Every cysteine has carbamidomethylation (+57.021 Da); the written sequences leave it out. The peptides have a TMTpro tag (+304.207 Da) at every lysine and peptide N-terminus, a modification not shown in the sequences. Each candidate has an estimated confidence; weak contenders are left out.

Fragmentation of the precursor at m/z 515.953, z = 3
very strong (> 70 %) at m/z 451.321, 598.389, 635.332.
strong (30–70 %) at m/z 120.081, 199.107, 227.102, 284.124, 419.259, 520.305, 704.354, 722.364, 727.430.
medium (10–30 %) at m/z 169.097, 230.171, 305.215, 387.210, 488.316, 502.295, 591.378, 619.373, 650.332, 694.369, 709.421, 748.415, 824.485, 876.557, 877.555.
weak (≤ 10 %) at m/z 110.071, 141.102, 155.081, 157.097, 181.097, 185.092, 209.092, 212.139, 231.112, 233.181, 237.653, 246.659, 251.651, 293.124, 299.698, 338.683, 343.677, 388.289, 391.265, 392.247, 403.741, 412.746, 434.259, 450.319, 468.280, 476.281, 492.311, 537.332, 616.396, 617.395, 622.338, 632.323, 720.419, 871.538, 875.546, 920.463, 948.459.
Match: NTDSPEFK - 0.99
Mods: only the fixed ones | Monoisotopic mass: 1544.8332 Da | Explained intensity: 71% | Backbone bonds with an ion: 7 of 7 | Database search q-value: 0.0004 | From protein: Coiled-coil and C2 domain-containing protein 1A (CC2D1A, Q6P1N0) | Species: Homo sapiens | Precursor neutral mass: 1544.837 Da
Peak assignments:
mz,ion
635.332,b3
598.389,y2
451.321,y1
120.081,imm F
722.364,b4
520.305,b2
227.102,internal-PE
199.107,internal-PE-CO
704.354,b4-H2O
727.430,y3
419.259,b1
694.369,a4
305.215,cleaved tag
709.421,y3-H2O
502.295,b2-H2O
824.485,y4
948.459,b6
492.311,a2
412.746,y4²⁺
157.097,internal-SP-CO
185.092,internal-SP
920.463,a6
299.698,y2²⁺
403.741,y4-H2O²⁺
209.092,internal-PE-H2O
391.265,a1

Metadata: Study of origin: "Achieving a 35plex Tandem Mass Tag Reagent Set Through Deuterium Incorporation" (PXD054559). The origin of the sample is Homo sapiens. Sample conditions: material: cells. For digestion, trypsin was used. Fragmentation type: HCD.